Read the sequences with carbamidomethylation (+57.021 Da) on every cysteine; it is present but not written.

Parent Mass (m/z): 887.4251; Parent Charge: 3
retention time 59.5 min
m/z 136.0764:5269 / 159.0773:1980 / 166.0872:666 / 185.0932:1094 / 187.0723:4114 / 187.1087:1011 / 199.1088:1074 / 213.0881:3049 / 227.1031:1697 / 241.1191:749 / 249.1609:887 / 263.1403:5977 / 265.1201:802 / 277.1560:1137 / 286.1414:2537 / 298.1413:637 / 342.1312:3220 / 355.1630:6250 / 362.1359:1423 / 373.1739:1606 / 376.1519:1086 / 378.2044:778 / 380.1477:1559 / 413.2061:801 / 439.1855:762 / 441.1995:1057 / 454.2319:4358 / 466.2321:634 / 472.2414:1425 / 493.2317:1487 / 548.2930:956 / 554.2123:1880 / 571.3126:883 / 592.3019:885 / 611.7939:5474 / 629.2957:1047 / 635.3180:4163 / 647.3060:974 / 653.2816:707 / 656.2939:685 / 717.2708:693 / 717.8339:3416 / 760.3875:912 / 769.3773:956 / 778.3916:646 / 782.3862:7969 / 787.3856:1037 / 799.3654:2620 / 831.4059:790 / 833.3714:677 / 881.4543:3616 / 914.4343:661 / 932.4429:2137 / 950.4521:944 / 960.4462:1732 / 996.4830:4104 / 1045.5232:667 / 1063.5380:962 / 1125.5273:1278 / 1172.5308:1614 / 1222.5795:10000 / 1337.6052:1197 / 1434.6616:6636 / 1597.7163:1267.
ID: DAVSVVDTYLYPDPEDVFSREPF
P(correct): 0.99
Chemical formula: C122H174N26O41 | Precursor mass error: +7.7 ppm | Protein's organism: Homo sapiens | Order not fixed by the main ion series: D1-A2, D7-T8, S19-E21
Labelled peaks: y10+ at 1222.58; y6+ at 782.39; y12+ at 1434.66; b4-H2O+ at 355.16; y2+ at 263.14; y10++ at 611.79; Y immonium at 136.08; b5-H2O+ at 454.23; y5+ at 635.32; b2+ at 187.07; y8+ at 996.48; y7+ at 881.45; y12++ at 717.83; internal-DPE at 342.13; internal-PD at 213.09; y13++ at 799.37; b3+ at 286.14; b9-H2O+ at 932.44; a2+ at 159.08; internal-PDPED at 554.21; internal-PE at 227.10; b4+ at 373.17; internal-DTY at 380.15; internal-DTYL at 493.23; b5+ at 472.24; internal-DTY-H2O at 362.14; y9+ at 1125.53; y13+ at 1597.72; y11+ at 1337.61; internal-YL at 277.16; internal-PD-CO at 185.09; internal-YPD at 376.15; internal-PE-CO at 199.11; internal-PEDV at 441.20; b8+ at 787.39; internal-VS at 187.11; b10+ at 1063.54; b8-H2O+ at 769.38; b9+ at 950.45; internal-YL-CO at 249.16; b6+ at 571.31; internal-TY at 265.12; internal-TYL at 378.20; internal-PDPE at 439.19; internal-PDPEDV at 653.28; b10-H2O+ at 1045.52; y1+ at 166.09

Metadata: The sample material stems from Homo sapiens. Which fragmentation method? HCD.